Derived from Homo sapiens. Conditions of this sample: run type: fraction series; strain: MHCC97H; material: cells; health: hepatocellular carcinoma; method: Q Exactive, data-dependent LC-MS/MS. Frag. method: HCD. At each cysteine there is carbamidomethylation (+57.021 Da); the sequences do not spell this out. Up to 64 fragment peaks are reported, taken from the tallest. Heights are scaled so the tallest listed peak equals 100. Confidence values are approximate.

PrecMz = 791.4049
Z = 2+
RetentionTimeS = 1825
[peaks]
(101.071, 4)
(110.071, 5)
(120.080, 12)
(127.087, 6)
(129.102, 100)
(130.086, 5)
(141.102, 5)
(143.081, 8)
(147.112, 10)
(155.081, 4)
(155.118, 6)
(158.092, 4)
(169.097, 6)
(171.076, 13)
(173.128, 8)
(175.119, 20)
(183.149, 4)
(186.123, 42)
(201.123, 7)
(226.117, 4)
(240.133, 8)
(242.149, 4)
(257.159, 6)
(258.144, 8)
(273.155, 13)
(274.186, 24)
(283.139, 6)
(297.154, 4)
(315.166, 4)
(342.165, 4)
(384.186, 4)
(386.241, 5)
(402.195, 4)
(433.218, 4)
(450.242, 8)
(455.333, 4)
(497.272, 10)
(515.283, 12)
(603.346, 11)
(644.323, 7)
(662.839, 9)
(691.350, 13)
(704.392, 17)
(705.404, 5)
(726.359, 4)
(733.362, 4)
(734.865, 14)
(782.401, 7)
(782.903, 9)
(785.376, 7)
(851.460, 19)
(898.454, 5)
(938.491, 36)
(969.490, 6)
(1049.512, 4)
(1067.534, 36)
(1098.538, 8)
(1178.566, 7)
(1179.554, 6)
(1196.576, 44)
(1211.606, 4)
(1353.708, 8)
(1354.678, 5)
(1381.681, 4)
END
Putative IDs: {"LSGKEESFTSLEVR": "70%", "LSGKEQ[Deamidated]SFTSLEVR": "20%"}
Neutral mass: 1580.795 Da
Identified fragments (first sequence):
  120.08 imm(F)
  158.09 y_1-NH3+
  173.13 a_2+
  175.12 y_1+
  186.12 int GK
  201.12 b_2+
  240.13 b_3-H2O+
  257.16 y_2-NH3+
  258.14 b_3+
  273.16 int SGK
  274.19 y_2+
  297.15 int GKE-H2O
  315.17 int GKE
  386.24 b_4+
  402.20 int SGKE
  497.27 b_5-H2O+
  515.28 b_5+
  603.35 y_5+
  644.32 b_6+
  662.84 y_11++
  691.35 y_12++
  704.39 y_6+
  726.36 y_13-NH3++
  734.87 y_13++
  782.40 precursor-H2O++
  782.90 precursor-H2O++ iso1
  851.46 y_7+
  938.49 y_8+
  1067.53 y_9+
  1178.57 y_10-H2O+
  1179.55 y_10-NH3+
  1196.58 y_10+
  1381.68 y_12+